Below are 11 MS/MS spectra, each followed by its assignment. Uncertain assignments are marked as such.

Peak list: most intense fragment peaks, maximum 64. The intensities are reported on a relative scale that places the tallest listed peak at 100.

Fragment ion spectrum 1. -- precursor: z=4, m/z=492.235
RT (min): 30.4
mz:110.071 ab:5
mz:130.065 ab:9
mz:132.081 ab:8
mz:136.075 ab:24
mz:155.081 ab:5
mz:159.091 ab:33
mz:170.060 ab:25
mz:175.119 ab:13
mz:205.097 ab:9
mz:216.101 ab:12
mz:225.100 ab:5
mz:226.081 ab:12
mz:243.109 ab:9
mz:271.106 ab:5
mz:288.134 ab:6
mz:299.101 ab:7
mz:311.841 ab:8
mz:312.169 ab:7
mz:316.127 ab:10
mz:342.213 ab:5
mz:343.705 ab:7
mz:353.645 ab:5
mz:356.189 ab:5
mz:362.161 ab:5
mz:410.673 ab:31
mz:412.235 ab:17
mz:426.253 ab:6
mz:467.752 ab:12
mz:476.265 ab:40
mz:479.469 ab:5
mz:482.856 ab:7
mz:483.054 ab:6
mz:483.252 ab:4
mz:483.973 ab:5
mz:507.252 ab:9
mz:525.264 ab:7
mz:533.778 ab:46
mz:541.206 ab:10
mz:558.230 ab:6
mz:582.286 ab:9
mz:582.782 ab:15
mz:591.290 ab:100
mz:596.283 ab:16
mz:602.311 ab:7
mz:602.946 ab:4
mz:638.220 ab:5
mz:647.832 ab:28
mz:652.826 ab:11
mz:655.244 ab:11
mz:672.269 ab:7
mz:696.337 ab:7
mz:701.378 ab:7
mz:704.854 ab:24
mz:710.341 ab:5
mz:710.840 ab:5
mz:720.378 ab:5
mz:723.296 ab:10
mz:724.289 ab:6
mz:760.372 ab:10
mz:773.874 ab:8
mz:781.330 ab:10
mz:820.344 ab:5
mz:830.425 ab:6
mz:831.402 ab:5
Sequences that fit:
- WENQNIDDQHQNLRR - 99%
Neutral mass: 1964.911 Da
Ion assignments:
imm H	110.071
imm W	159.091
y1	175.119
NQ internal	243.109
a2	288.134
b2	316.127
y5^2	343.705
y8^3	356.189
y6^2	412.235
y7-17^2	467.752
y7^2	476.265
y8-17^2	525.264
y8^2	533.778
b4-17	541.206
b4	558.230
y9-18^2	582.286
y9-17^2	582.782
y9^2	591.290
y10^2	647.832
b5-17	655.244
b5	672.269
y11-17^2	696.337
y11^2	704.854
y12-17^2	760.372

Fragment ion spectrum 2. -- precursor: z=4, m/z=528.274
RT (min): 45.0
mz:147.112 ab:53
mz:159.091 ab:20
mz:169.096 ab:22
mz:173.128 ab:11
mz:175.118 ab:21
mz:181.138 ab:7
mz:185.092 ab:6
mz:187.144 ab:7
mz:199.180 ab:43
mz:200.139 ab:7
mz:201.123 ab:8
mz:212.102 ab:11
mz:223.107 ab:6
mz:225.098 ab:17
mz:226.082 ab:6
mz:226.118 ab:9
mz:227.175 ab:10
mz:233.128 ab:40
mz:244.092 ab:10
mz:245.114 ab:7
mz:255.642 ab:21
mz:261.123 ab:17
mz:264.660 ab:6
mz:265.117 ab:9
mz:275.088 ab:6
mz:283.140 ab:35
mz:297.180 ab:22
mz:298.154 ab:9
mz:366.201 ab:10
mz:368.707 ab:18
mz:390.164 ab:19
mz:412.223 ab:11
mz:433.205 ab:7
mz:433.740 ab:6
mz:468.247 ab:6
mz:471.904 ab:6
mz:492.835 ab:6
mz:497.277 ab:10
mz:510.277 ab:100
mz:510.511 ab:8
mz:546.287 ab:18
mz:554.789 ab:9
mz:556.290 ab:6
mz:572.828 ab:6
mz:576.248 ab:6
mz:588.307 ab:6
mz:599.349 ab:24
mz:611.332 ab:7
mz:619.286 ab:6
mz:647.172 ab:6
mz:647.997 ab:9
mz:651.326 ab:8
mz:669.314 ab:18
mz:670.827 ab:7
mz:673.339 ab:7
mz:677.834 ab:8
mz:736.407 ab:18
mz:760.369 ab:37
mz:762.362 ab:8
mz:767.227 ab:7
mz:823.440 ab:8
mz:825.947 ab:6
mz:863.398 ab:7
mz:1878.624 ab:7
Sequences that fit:
- APYEWKNLDGISHAPNAVK - 99%
Neutral mass: 2109.067 Da
Ion assignments:
y1	147.112
imm W	159.091
b2	169.096
y5^2	264.660
APN internal	283.140
y7^2	368.707
PYE internal	390.164
y8^2	412.223
y10^2	497.277
y18^4	510.511
y11^2	554.789
y6	599.349
y12^2	611.332
y17^3	647.997
y7	736.407
y8	823.440

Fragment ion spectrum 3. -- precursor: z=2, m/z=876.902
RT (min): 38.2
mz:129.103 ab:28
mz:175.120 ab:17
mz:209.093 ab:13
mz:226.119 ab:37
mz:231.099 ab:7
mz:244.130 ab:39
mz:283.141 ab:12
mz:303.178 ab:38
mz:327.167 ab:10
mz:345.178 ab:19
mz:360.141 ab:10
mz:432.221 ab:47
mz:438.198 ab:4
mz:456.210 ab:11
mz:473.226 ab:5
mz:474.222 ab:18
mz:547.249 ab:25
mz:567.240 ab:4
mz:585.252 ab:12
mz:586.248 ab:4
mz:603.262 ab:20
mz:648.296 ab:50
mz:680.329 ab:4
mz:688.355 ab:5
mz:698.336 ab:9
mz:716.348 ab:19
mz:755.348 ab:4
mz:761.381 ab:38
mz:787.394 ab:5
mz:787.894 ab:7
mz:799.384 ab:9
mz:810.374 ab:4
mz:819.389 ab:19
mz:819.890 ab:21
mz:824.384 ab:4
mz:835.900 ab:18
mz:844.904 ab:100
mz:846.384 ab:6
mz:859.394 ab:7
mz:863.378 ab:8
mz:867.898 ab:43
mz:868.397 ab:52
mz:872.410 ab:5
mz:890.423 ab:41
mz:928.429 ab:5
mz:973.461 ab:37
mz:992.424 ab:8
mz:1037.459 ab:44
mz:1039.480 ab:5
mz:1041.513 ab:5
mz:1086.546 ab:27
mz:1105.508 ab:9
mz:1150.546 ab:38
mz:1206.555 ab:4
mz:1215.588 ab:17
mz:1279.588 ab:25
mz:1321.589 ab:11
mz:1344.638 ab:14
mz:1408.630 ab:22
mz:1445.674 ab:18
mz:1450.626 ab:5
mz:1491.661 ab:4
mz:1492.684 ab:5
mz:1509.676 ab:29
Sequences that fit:
- DKTEELM[+15.9949]ELTDEQR - 99%
Neutral mass: 1751.789 Da
Ion assignments:
y1	175.120
b2-18	226.119
TE internal	231.099
b2	244.130
y2	303.178
b3-18	327.167
b3	345.178
TEE internal	360.141
y3	432.221
b4-18	456.210
TEEL internal	473.226
b4	474.222
y4	547.249
b5-18	585.252
b5	603.262
y5	648.296
a6	688.355
b6-18	698.336
b6	716.348
y12^2	755.348
y6	761.381
y13-64^2	787.394
y13-64^2 isotope	787.894
b7-64	799.384
y13^2	819.389
y13^2 isotope	819.890
parent-64^2	844.904
b7	863.378
parent-18^2	867.898
parent-17^2	868.397
y7-18	872.410
y7	890.423
b8-64	928.429
y8-64	973.461
b8	992.424
y8	1037.459
b9-64	1041.513
y9-64	1086.546
b9	1105.508
y9	1150.546
b10	1206.555
y10-64	1215.588
y10	1279.588
b11	1321.589
y11-64	1344.638
y11	1408.630
y12-64	1445.674
b12	1450.626
y12-18	1491.661
y12	1509.676

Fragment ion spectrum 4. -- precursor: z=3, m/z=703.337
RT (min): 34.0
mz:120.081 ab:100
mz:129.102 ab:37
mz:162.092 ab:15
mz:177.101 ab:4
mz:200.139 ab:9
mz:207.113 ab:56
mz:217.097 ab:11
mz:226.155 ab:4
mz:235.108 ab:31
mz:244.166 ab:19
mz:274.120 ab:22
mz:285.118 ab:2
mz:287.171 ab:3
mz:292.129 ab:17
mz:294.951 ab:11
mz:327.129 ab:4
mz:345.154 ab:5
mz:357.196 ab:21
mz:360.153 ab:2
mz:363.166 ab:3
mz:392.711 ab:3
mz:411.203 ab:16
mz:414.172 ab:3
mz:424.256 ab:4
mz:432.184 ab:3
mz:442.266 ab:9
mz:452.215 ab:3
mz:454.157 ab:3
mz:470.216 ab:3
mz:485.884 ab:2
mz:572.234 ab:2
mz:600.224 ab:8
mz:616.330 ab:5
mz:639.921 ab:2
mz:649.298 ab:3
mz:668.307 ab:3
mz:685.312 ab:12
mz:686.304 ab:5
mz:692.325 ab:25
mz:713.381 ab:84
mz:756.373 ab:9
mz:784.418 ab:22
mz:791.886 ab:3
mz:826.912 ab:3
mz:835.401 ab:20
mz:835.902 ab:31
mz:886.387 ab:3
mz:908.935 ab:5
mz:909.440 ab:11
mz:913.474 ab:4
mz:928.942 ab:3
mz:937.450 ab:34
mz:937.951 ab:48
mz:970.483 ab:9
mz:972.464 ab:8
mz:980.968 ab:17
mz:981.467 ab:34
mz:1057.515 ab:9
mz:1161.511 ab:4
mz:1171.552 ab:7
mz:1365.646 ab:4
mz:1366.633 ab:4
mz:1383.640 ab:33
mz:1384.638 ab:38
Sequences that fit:
- FSGFSAKPN[+0.9840]NSGEAPSSPTPK - 65%
- FSGFSAKPNN[+0.9840]SGEAPSSPTPK - 30%
Neutral mass: 2106.989 Da
Ion assignments for the first candidate:
imm F	120.081
y1-18	129.102
AK internal	200.139
a2	207.113
b2-18	217.097
y2-18	226.155
b2	235.108
y2	244.166
b3-18	274.120
SAK internal	287.171
b3	292.129
PN[+0.9840]N internal	327.129
y7^2	357.196
GFSA internal	363.166
y8^2	392.711
y4-18	424.256
y4	442.266
PN[+0.9840]NSGE internal	600.224
y6	616.330
y14^2	692.325
y7	713.381
y15^2	756.373
y8	784.418
y16^2	791.886
y17^2	835.401
y17^2 isotope	835.902
y18^2	908.935
a9	909.440
y9	913.474
y19-17^2	928.942
b9	937.450
y10	970.483
y20-17^2	972.464
y20^2	980.968
y20^2 isotope	981.467
y11	1057.515
y12	1171.552
y14-18	1365.646
y14-17	1366.633
y14	1383.640
y14 isotope	1384.638

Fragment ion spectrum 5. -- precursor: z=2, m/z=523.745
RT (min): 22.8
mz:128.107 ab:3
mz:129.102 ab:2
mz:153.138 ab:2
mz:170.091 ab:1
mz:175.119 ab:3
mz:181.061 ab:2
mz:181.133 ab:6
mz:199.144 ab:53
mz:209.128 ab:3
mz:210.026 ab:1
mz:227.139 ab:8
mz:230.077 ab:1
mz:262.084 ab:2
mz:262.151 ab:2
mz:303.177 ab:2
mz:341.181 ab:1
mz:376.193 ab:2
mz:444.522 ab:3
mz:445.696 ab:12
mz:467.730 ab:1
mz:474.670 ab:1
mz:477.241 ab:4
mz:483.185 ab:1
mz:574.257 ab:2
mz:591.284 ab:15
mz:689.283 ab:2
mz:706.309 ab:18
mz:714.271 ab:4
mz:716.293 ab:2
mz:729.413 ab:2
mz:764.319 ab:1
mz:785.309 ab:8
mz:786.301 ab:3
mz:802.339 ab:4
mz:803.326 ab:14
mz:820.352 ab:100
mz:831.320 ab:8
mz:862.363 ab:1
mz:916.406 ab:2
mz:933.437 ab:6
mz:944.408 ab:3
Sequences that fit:
- [+42.0106]-AINDNTNSR - 99%
Neutral mass: 1045.475 Da
Ion assignments:
y1	175.119
a2	199.144
b2-18	209.128
b2	227.139
ND internal	230.077
y2	262.151
b3	341.181
y3	376.193
y4	477.241
y5-17	574.257
y5	591.284
y6-17	689.283
y6	706.309
y7-18	802.339
y7-17	803.326
y7	820.352
y8-17	916.406
y8	933.437

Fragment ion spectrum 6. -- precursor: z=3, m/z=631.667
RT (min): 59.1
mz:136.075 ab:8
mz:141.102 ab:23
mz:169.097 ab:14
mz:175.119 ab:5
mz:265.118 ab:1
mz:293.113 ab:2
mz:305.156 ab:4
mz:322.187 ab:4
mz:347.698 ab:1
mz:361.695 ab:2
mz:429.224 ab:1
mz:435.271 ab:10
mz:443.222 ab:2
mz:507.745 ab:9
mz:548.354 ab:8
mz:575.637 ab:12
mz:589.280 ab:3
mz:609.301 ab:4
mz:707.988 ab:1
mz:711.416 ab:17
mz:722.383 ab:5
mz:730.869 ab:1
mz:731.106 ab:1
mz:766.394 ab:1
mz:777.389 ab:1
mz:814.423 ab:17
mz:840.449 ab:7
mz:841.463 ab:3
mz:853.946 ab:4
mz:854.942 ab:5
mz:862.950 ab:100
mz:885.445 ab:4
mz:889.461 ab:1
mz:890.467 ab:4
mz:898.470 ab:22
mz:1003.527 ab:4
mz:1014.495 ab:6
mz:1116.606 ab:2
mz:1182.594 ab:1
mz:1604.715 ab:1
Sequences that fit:
- PAPPREEIYEYIIFR - 99%
Neutral mass: 1891.979 Da
Ion assignments:
imm Y	136.075
a2	141.102
b2	169.097
y1	175.119
YE-28 internal	265.118
YE internal	293.113
y2-17	305.156
y2	322.187
y5-17^2	347.698
y3	435.271
y4	548.354
y13^3	575.637
PPREE internal	609.301
y5	711.416
PPREEI internal	722.383
b7	777.389
y12^2	814.423
y6	840.449
y13-18^2	853.946
y13^2	862.950
y14-18^2	889.461
b8	890.467
y14^2	898.470
y7	1003.527
y8	1116.606

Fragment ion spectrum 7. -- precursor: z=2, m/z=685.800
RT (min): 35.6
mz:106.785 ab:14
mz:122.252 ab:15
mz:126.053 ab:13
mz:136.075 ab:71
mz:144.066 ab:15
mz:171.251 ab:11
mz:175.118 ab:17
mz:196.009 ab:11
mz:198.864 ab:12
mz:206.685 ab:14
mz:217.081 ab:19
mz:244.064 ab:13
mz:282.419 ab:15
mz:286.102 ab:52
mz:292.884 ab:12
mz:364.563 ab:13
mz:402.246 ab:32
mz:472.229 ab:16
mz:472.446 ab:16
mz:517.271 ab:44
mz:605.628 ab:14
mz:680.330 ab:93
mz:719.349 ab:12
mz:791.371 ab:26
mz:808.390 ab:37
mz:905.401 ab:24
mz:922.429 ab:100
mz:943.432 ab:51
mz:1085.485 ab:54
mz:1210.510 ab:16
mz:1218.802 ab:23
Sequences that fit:
- [+42.0106]-ENYNQYDLNR - 99%
Neutral mass: 1369.585 Da
Ion assignments:
imm Y	136.075
a1	144.066
y1	175.118
b2	286.102
y3	402.246
y4	517.271
y5	680.330
y6-17	791.371
y6	808.390
y7-17	905.401
y7	922.429
y8	1085.485

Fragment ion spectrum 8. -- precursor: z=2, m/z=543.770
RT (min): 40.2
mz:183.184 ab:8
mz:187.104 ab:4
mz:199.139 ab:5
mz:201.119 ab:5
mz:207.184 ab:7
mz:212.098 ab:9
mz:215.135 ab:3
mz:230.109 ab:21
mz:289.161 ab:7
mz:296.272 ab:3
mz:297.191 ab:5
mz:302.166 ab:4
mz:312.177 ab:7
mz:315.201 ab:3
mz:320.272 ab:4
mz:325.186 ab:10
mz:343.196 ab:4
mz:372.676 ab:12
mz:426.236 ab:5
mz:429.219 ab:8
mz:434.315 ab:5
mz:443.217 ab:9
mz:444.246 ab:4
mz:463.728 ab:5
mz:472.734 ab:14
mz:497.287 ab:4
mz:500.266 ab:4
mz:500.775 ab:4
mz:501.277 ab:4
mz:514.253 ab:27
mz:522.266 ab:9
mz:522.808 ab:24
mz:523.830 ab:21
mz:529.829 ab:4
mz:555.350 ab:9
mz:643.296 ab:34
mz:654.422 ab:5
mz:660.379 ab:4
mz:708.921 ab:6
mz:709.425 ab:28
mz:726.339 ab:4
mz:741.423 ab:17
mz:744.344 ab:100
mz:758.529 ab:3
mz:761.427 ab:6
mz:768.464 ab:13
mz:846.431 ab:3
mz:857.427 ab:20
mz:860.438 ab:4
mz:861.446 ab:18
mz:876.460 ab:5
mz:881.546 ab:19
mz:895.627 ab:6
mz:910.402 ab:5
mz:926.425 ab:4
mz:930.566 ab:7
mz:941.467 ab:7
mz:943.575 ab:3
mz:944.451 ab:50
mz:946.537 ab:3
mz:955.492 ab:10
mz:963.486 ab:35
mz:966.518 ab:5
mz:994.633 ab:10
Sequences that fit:
- [+43.0058]-VSITEAMHR - 99%
Neutral mass: 1085.525 Da
Ion assignments:
y2	312.177
a3	315.201
b3-18	325.186
b3	343.196
y6^2	372.676
b4-18	426.236
y7^2	429.219
y3	443.217
b4	444.246
y8-18^2	463.728
y8^2	472.734
y4	514.253
y5	643.296
y6-18	726.339
y6	744.344
y7	857.427
y8	944.451

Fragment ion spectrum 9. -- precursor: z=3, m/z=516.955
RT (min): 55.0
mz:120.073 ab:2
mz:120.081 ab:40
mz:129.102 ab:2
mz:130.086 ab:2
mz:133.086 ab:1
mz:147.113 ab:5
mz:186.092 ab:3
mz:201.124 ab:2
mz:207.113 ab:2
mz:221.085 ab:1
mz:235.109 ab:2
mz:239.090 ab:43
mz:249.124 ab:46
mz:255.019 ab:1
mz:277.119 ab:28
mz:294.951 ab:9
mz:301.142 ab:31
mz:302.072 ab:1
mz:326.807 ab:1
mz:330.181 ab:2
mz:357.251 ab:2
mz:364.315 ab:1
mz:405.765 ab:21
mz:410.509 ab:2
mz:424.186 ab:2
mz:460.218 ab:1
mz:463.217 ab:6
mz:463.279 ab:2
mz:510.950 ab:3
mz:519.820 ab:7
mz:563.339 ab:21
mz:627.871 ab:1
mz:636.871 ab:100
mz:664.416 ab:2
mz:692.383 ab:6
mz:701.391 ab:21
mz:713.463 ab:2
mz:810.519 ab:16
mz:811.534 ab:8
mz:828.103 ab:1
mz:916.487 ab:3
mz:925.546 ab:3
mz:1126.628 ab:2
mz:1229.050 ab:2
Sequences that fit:
- FEFSLDPSRLPIK - 99%
Neutral mass: 1547.843 Da
Ion assignments:
imm F	120.081
y1-18	129.102
y1-17	130.086
y1	147.113
SL internal	201.124
FS-28 internal	207.113
FS internal	235.109
a2	249.124
b2	277.119
y3	357.251
y7^2	405.765
b3	424.186
FSLD internal	463.217
y8^2	463.279
parent-18^3	510.950
y9^2	519.820
y10^2	563.339
y11-18^2	627.871
y11^2	636.871
PSRLPI internal	664.416
y12-18^2	692.383
y12^2	701.391
y6	713.463
y7	810.519
y8	925.546

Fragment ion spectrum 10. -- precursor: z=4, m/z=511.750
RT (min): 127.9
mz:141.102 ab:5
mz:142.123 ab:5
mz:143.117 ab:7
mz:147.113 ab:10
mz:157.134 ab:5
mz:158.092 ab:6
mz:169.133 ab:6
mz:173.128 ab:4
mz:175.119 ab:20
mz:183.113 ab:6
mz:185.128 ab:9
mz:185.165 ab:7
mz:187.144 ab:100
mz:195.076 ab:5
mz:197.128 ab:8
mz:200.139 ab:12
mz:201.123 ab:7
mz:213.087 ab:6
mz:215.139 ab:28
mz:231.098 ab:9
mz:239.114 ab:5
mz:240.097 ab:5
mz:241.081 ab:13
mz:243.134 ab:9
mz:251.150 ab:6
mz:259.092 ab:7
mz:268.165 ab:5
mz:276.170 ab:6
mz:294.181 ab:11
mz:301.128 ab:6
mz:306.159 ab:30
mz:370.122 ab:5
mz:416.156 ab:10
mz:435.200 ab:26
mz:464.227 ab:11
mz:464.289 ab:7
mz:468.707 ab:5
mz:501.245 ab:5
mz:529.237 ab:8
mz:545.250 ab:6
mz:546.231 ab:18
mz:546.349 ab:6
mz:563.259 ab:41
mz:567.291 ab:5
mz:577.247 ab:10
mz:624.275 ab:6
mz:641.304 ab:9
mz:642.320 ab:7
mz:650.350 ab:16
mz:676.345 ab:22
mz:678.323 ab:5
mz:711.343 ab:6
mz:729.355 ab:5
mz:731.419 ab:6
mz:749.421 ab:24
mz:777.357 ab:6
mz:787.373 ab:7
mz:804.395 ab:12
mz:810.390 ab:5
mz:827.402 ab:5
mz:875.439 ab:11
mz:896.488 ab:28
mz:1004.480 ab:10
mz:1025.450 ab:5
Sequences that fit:
- TLEEEAKTHEAQIQEMR as its M+1 isotope - 90%
Neutral mass: 2042.971 Da (M+1 peak)
Ion assignments:
y1-17	158.092
y1	175.119
a2	187.144
b2-18	197.128
AK internal	200.139
b2	215.139
EE-28 internal	231.098
TH internal	239.114
EE-18 internal	241.081
LE internal	243.134
EE internal	259.092
y2	306.159
y3	435.200
y4-18	545.250
y4-17	546.231
y4	563.259
y5	676.345
y6-17	787.373
y6	804.395
y7	875.439
y8	1004.480

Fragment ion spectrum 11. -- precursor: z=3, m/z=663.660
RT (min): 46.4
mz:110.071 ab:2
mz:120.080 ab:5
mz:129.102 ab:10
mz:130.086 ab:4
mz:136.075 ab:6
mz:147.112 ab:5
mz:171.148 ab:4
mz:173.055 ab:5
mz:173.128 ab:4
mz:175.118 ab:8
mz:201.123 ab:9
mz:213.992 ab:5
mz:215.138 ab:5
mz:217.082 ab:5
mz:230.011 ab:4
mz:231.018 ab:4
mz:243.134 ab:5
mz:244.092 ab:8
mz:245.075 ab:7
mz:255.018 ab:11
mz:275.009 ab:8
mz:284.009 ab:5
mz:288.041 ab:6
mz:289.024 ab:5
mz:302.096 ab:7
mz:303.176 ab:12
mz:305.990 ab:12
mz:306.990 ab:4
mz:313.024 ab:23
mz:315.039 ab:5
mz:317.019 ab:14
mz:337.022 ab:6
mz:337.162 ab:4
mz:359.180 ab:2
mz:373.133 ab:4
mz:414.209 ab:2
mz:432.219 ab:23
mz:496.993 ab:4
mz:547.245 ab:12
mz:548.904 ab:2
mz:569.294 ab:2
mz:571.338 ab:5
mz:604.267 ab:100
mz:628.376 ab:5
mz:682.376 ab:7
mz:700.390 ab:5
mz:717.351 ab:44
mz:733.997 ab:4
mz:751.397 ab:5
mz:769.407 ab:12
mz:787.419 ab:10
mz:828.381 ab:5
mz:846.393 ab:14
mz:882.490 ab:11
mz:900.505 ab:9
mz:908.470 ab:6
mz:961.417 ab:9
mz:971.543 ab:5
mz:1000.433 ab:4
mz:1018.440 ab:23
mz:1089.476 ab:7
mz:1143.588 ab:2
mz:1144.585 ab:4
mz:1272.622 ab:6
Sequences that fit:
- ESLKELSLAGN[+0.9840]ELGDEGAR - 99%
Neutral mass: 1987.958 Da
Ion assignments:
GN[+0.9840] internal	173.055
SL-28 internal	173.128
y1	175.118
SL internal	201.123
EL-28 internal	215.138
b2	217.082
EL internal	243.134
AGN[+0.9840] internal	244.092
N[+0.9840]E internal	245.075
GN[+0.9840]E internal	302.096
y3	303.176
y7^2	359.180
AGN[+0.9840]E internal	373.133
y4-18	414.209
y4	432.219
y5	547.245
b5-18	569.294
y6	604.267
b6-18	682.376
b6	700.390
y7	717.351
b7-18	769.407
b7	787.419
y8-18	828.381
y8	846.393
b8-18	882.490
b8	900.505
y9	961.417
b9	971.543
y10-18	1000.433
y10	1018.440
y11	1089.476
b11	1143.588
b12	1272.622

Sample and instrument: Sample: Homo sapiens. The proteins were cleaved with trypsin. The experiment used HCD for fragmentation.